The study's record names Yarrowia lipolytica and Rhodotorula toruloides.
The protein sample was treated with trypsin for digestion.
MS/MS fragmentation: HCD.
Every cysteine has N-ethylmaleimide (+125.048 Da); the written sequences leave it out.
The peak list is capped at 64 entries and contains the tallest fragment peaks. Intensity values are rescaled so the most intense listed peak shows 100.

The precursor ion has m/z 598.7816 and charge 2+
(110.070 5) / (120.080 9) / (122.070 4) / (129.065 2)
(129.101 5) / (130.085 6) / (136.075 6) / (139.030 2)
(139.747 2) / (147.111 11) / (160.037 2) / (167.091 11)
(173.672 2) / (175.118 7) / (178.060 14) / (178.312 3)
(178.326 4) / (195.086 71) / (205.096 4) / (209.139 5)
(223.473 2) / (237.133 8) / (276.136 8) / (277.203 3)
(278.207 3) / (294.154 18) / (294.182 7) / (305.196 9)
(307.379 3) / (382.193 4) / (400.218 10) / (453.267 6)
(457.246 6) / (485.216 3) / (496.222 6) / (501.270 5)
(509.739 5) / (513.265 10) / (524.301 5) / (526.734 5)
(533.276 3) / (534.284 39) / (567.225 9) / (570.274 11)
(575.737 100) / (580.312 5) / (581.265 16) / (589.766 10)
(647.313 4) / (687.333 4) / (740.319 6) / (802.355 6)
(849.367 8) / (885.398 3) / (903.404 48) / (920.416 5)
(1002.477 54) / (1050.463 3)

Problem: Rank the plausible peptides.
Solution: GHVTDTEYFK
Probability: 99%
Next best: none

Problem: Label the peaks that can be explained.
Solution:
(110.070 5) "imm(H)" / (120.080 9) "imm(F)" / (122.070 4) "?" / (129.065 2) "?"
(129.101 5) "y1-H2O+" / (130.085 6) "y1-NH3+" / (136.075 6) "imm(Y)" / (139.030 2) "?"
(139.747 2) "?" / (147.111 11) "y1+" / (160.037 2) "?" / (167.091 11) "a2+"
(173.672 2) "?" / (175.118 7) "?" / (178.060 14) "?" / (178.312 3) "?"
(178.326 4) "?" / (195.086 71) "b2+" / (205.096 4) "?" / (209.139 5) "internal HV-CO"
(223.473 2) "?" / (237.133 8) "internal HV" / (276.136 8) "?" / (277.203 3) "?"
(278.207 3) "?" / (294.154 18) "b3+" / (294.182 7) "y2+" / (305.196 9) "?"
(307.379 3) "?" / (382.193 4) "?" / (400.218 10) "?" / (453.267 6) "?"
(457.246 6) "y3+" / (485.216 3) "?" / (496.222 6) "?" / (501.270 5) "?"
(509.739 5) "?" / (513.265 10) "?" / (524.301 5) "?" / (526.734 5) "?"
(533.276 3) "?" / (534.284 39) "?" / (567.225 9) "?" / (570.274 11) "y9++"
(575.737 100) "?" / (580.312 5) "?" / (581.265 16) "?" / (589.766 10) "prec-H2O++"
(647.313 4) "?" / (687.333 4) "y5+" / (740.319 6) "b7+" / (802.355 6) "y6+"
(849.367 8) "?" / (885.398 3) "y7-H2O+" / (903.404 48) "y7+" / (920.416 5) "?"
(1002.477 54) "y8+" / (1050.463 3) "b9+"

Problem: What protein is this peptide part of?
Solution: RHTO0S01e03818g1_1 (RHTO0S_01e03818g, A0A061ALM3, Rhodotorula toruloides), residues 90 to 99 (shared; other genes: 1).

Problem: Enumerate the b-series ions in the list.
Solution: b2, b3, b7 and b9.

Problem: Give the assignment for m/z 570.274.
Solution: m/z 570.274 is y9++: the last 9 residues (HVTDTEYFK), charge 2+.

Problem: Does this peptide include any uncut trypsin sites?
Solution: No, none.